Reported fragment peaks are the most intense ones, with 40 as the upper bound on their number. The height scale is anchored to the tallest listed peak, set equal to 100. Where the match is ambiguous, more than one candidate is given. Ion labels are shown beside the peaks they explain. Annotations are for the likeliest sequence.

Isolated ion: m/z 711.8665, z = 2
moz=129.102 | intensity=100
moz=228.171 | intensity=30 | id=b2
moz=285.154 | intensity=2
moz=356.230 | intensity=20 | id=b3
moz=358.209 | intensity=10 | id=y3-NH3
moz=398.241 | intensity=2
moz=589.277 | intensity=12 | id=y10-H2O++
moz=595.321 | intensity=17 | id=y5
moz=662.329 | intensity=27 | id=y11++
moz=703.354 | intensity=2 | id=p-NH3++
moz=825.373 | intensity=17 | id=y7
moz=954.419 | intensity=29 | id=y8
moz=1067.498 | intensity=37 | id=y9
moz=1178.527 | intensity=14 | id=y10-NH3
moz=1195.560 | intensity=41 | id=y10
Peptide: VKQLEDDGYISR
P(correct): 99%
Mods: none
Calculated monoisotopic mass: 1421.7151 Da
Precursor mass error: +2.4 ppm
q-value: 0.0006
Taxon: Pseudomonas putida
Measured neutral mass: 1421.718 Da
Order not fixed by the main ion series: G8-R12

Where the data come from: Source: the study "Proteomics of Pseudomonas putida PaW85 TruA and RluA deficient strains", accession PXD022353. Sample organism: Pseudomonas putida KT2440. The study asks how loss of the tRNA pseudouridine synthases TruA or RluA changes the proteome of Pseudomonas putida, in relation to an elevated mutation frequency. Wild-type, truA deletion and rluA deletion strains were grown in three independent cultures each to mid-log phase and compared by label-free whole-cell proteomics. Cells grown in M9 glucose + casamino acids to mid-log (OD580 ~1.0); whole-cell proteome trypsin digested; label-free LC-MS/MS on Agilent 1200 nanoLC with LTQ Orbitrap XL; MaxQuant/Perseus quantification. Sample conditions: strain: PaW85 (KT2440 isogenic); material: whole cells; genotype: truA deletion; medium: M9 glucose + casamino acids; time: mid-log phase. The proteins were cleaved with trypsin. Data were collected on LTQ Orbitrap XL.